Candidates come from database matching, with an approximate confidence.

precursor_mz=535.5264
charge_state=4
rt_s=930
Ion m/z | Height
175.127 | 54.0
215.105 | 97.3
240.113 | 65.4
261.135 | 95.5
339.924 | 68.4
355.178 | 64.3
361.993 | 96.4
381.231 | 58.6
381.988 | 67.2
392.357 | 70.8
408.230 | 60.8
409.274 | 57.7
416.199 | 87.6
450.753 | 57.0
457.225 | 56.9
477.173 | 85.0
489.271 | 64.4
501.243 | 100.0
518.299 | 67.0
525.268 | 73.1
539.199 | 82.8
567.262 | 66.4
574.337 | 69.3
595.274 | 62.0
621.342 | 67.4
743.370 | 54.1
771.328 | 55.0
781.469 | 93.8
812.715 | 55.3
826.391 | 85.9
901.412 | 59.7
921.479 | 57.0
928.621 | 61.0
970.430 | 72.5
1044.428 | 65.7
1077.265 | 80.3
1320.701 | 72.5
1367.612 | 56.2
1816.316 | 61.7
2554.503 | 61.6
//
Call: AFANRDPESVEAAAATLHIR
Chance of being right: 0.60
Close rivals: none in contention
Precursor neutral mass: 2138.076 Da
Marked peaks:
- 408.230: y3-NH3
- 781.469: y7
- 901.412: b8
- 970.430: b9-H2O

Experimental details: The sample was taken from Halobacterium salinarum NRC-1. The sample: strain: NRC-1; material: cell envelope extract; extract: cell envelope proteins, tryptic digest. Enzyme: trypsin. Run on maXis.